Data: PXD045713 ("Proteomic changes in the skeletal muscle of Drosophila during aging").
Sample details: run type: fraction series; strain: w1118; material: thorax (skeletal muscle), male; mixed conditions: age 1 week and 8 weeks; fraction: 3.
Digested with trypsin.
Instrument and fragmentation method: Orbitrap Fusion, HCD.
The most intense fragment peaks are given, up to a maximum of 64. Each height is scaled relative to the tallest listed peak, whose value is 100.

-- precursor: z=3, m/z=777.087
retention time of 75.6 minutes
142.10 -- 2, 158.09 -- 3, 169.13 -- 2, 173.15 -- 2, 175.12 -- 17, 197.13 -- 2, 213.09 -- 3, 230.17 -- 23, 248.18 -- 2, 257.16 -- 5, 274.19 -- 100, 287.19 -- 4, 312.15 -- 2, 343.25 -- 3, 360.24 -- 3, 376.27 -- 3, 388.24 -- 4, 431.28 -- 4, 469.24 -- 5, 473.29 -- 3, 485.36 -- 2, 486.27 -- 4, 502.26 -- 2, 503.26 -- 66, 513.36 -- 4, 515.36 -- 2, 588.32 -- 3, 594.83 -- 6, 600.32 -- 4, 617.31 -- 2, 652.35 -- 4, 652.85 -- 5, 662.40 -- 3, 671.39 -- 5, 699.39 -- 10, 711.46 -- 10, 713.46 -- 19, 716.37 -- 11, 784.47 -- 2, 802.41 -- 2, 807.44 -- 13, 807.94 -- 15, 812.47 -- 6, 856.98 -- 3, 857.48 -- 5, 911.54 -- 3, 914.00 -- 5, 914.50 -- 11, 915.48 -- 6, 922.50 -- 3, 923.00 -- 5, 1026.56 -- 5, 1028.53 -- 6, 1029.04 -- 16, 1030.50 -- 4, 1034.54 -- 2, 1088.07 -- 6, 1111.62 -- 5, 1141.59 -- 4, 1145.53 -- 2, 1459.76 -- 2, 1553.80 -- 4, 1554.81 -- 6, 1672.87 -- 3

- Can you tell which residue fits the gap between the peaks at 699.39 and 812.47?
  The match is leucine or isoleucine (L/I): gap 113.08, residue mass 113.08.

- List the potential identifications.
  1. (tmt)-GTDPVLVDDK(tmt)DVMPDVR (very high)

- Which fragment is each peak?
  158.09 -> y1-17, 169.13 -> internal PV-28, 175.12 -> y1, 197.13 -> internal PV, 213.09 -> internal DP, 230.17 -> cleaved tag, 257.16 -> y2-17, 274.19 -> y2, 287.19 -> b1, 312.15 -> internal DPV, 360.24 -> a2, 388.24 -> b2, 469.24 -> y4-17, 473.29 -> internal DK(tmt), 486.27 -> y4, 503.26 -> b3, 588.32 -> internal DDK(tmt), 594.83 -> y8(2+), 600.32 -> b4, 617.31 -> y5, 652.35 -> y9(2+), 652.85 -> y9(2+) M+1, 671.39 -> a5, 699.39 -> b5, 716.37 -> y6, 784.47 -> a6, 807.44 -> b11(2+), 807.94 -> b11(2+) M+1, 812.47 -> b6, 856.98 -> b12(2+), 857.48 -> b12(2+) M+1, 911.54 -> b7, 914.00 -> y14(2+), 922.50 -> b13(2+), 923.00 -> b13(2+) M+1, 1026.56 -> b8, 1028.53 -> b15(2+), 1141.59 -> b9

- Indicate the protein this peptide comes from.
  Glucose-6-phosphate isomerase (Pgi, P52029), residues 112 to 128.